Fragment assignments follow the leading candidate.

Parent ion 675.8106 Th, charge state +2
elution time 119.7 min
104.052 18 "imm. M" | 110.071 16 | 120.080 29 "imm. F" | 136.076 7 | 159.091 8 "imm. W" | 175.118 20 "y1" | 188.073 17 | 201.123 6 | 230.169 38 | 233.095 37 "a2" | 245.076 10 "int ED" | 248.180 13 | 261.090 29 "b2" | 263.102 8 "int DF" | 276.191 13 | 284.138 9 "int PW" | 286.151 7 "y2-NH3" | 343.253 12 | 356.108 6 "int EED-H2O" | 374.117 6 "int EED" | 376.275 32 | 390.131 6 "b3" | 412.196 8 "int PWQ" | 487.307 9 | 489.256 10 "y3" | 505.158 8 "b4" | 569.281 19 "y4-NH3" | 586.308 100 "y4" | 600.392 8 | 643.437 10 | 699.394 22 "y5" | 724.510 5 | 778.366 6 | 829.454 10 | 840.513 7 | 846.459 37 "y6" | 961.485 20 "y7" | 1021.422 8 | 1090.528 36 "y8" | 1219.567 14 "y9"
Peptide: MEEDFLPWQR
How sure: confident, 99%
Modified residues: none | Chemical formula: C61H87N15O18S | Calculated monoisotopic mass: 1349.6074 Da | Error: -0.6 ppm | Cleavages seen: 8 of 9 | Order not shown by the fragments: W8-Q9

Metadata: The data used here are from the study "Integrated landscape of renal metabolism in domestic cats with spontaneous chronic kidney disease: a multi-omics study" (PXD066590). Species: Felis catus. Recorded for this sample: material: kidney cortex. The peptides result from digestion with trypsin. The peptides were measured on Orbitrap Fusion Lumos.